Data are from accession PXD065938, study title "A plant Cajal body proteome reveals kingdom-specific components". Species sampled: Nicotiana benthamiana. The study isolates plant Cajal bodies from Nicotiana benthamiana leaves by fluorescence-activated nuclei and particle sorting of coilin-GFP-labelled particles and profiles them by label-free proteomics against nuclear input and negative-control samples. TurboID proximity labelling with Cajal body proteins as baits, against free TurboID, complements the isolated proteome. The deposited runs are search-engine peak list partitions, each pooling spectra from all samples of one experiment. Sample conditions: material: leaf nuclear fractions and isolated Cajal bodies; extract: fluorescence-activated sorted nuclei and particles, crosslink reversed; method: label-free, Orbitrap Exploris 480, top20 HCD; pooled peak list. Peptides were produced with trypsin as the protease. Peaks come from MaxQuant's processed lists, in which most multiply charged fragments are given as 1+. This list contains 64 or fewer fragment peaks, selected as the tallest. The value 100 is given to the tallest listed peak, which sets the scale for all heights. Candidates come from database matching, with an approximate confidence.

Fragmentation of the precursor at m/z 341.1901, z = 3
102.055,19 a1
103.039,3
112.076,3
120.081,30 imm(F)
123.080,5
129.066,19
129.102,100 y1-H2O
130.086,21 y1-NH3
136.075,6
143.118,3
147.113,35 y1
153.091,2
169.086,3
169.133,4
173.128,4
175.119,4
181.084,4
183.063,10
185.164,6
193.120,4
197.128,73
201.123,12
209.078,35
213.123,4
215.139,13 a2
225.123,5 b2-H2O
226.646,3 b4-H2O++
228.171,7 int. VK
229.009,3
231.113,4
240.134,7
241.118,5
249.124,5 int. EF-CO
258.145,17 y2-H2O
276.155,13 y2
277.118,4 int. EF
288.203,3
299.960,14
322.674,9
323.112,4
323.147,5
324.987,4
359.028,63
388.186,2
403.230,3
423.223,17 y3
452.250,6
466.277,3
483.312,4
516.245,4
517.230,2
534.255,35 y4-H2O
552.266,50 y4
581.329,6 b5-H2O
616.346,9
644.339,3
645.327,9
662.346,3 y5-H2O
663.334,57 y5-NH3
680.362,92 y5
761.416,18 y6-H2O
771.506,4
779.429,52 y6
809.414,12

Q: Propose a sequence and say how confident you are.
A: EIVKEFEK
Confidence: confident

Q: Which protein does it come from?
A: ATP synthase delta chain, chloroplastic (ATPD, P32980, Nicotiana tabacum), residues 151 to 158 (other genes whose proteins hold it: 1).

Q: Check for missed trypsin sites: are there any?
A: 1 missed: after K4.